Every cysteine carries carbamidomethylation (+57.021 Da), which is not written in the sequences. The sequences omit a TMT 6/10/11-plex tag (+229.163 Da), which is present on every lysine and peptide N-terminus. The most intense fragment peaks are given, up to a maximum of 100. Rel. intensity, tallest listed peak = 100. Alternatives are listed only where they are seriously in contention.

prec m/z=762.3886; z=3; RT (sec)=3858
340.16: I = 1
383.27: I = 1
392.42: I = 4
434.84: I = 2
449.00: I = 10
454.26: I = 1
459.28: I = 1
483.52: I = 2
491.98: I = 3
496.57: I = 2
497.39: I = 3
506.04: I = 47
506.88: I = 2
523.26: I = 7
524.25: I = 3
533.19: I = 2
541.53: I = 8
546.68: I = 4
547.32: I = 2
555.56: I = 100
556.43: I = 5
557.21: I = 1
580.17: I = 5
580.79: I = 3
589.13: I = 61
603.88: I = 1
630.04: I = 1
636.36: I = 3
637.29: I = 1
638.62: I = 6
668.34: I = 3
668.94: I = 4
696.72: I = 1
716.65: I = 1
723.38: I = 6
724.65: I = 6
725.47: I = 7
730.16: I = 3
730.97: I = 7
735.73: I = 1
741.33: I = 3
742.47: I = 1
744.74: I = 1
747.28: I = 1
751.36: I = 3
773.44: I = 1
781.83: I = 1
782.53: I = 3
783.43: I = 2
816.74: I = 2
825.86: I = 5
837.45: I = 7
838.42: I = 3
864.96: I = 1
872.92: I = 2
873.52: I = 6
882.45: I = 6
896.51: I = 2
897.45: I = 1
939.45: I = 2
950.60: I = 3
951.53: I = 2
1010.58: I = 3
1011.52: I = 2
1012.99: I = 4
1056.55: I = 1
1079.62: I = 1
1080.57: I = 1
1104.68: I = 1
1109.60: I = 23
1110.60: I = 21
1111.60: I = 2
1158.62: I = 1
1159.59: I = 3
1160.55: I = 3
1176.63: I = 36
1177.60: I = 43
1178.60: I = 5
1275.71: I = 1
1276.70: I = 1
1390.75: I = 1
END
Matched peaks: 523.26: y4, 636.36: y5, 723.38: y6, 837.45: y7, 950.60: y8, 1176.63: y10, 589.13: y10^2, 392.42: b5^2, 449.00: b6^2, 1010.58: b7, 506.04: b7^2, 1109.60: b8, 555.56: b8^2, 668.34: b10^2, 1159.59: y10-NH3, 524.25: y4 M+1, 637.29: y5 M+1, 838.42: y7 M+1, 951.53: y8 M+1, 1011.52: b7 M+1, 1160.55: y10-NH3 M+1
Best hit: HQSSNLNVPELNSINM[Oxidation]SR
Probability: 99%
Formula: C91[13C]4H158N29[15N]O33S
Precursor error: +0.3 ppm
Cleavages seen: 9 of 17
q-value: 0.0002
Protein: Ran-binding protein 9 (RANBP9, Q96S59)
Residues: 532-549
Measured neutral mass: 2284.144 Da
Order taken from the database: H1-N5, P9-E10, N15-R18

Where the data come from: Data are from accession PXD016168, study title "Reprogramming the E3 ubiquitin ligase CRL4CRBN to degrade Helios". Sample source (organism): Homo sapiens. The sample: run type: fraction series; strain: Jurkat; material: cells; health: T-cell acute lymphoblastic leukemia cell line; time: 4 hours; tmt channels: vehicle (DMSO) x3, ALV1 1 µM, ALV2 1 µM; fraction: 24. enzyme=trypsin. The instrument was Orbitrap Fusion Lumos, and the fragmentation method was CID. Fragments were measured at unit resolution, so match them within 0.5 m/z.